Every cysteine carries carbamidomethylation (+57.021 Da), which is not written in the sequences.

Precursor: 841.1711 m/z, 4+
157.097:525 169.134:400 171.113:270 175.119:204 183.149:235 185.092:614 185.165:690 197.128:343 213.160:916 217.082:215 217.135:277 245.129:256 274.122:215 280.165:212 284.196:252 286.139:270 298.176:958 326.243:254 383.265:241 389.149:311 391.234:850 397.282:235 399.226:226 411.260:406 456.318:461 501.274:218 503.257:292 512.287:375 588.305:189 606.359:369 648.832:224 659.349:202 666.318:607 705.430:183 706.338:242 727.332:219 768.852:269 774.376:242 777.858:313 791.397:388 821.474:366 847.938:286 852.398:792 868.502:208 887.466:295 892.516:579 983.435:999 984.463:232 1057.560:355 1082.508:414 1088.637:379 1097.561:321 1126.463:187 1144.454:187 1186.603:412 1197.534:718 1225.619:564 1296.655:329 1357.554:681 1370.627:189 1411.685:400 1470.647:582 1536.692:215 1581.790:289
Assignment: SPIIMLTGHDSDADTILGLDAGANDYVSKPFK (confidence 90%)
Calculated monoisotopic mass: 3360.6548 Da
Precursor mass error: +0.2 ppm
Bond coverage: 14 of 31
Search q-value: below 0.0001
Protein: DNA-binding response regulator (SPO3426, Q5LMY6)
Taxon: Ruegeria pomeroyi
Neutral mass: 3360.655 Da
Order not fixed by the main ion series: S1-P2, M5-D14, G18-L19, G22-A23, N24-Y26, S28-K29, P30-K32
Fragment matches: 157.097 (a2+), 185.092 (b2+), 280.165 (b3-H2O+), 284.196 (int ILG), 286.139 (int GLD), 298.176 (b3+), 383.265 (a4+), 391.234 (y3+), 397.282 (int ILGL), 399.226 (int LGLD), 411.260 (b4+), 606.359 (y5+), 648.832 (y12++), 705.430 (y6+), 727.332 (b14++), 768.852 (b15-H2O++), 777.858 (b15++), 791.397 (y15++), 847.938 (y16++), 1097.561 (y9+), 1225.619 (y11+), 1296.655 (y12+), 1411.685 (y13+), 1536.692 (b15-H2O+), 1581.790 (y15+)

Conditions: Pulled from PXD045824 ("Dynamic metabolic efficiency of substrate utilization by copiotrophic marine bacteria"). The study's record names Alteromonas macleodii and Ruegeria pomeroyi DSS-3. Experimental condition: strain: DSS-3; material: cells; medium: acetate. Proteins were proteolysed with trypsin. The experiment used Orbitrap Fusion as its mass spectrometer.